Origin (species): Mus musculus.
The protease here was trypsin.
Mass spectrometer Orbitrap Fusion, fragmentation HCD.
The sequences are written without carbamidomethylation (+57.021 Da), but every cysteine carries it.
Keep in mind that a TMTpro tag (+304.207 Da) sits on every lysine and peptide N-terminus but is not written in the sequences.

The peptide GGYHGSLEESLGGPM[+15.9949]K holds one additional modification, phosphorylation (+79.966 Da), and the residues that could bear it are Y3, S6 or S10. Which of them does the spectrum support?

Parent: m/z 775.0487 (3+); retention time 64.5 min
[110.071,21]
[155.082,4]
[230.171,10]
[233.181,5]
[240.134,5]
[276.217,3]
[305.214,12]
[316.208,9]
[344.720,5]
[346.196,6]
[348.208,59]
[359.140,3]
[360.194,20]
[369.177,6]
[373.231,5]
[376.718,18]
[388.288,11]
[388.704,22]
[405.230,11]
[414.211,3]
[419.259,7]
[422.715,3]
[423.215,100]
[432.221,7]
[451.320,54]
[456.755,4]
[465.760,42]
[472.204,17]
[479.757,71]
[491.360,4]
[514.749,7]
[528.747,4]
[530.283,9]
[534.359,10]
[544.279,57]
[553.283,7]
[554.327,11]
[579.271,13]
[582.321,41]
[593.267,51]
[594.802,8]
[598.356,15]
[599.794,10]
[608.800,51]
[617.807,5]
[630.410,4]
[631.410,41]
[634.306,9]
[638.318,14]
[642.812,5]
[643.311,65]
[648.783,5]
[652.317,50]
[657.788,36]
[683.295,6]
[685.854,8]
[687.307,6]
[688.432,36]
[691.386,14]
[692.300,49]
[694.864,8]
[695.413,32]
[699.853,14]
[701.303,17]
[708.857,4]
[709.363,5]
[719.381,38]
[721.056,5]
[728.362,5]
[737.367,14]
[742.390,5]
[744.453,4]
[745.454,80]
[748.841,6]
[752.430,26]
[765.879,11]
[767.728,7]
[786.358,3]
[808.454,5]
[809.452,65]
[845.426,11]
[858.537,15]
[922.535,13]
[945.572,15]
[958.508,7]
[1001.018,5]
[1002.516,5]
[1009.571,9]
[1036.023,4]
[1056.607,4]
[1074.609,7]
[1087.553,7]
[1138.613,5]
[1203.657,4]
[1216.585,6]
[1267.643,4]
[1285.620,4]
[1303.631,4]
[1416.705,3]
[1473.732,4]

S6 is the modified position, so the peptide reads GGYHGS[+79.9663]LEESLGGPM[+15.9949]K. Ion evidence (b5^2+ at 388.704, b3 at 582.321 and b4 at 719.381) fits S6, not Y3. Ion evidence (b6^2+ at 472.204, b8^2+ at 593.267 and b9^2+ at 657.788) fits S6, not S10.

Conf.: almost certain
Peak assignments: 451.320 y1 +K, 598.356 y2 +M[+15.9949], 695.413 y3 +P, 348.208 y3^2+, 752.430 y4 +G, 376.718 y4^2+, 809.452 y5 +G, 405.230 y5^2+, 922.535 y6 +L, 1009.571 y7 +S, 1138.613 y8 +E, 1267.643 y9 +E, 419.259 b2 +GG, 582.321 b3 +Y, 719.381 b4 +H, 360.194 b4^2+, 388.704 b5^2+ +G, 472.204 b6^2+ +S[+79.9663], 528.747 b7^2+ +L, 593.267 b8^2+ +E, 657.788 b9^2+ +E, 701.303 b10^2+ +S, 786.358 b12^2+ +LG, 534.359 y2-64, 631.410 y3-64, 316.208 y3-64^2+, 688.432 y4-64, 344.720 y4-64^2+, 745.454 y5-64, 373.231 y5-64^2+, 858.537 y6-64, 945.572 y7-64, 1074.609 y8-64, 1203.657 y9-64, 845.426 b6-98, 423.215 b6-98^2+, 958.508 b7-98, 479.757 b7-98^2+, 1087.553 b8-98, 544.279 b8-98^2+, 1216.585 b9-98, 608.800 b9-98^2+, 648.783 b9-18^2+, 1303.631 b10-98, 652.317 b10-98^2+, 692.300 b10-18^2+, 1416.705 b11-98, 708.857 b11-98^2+, 748.841 b11-18^2+, 1473.732 b12-98, 737.367 b12-98^2+, 765.879 b13-98^2+, 554.327 a3, 691.386 a4, 742.390 p-98^3+, 155.082 int. GP, 359.140 int. GGPM[+15.9949], 110.071 H immonium, 305.214 whole tag, 709.363 b11-98^2+ M+1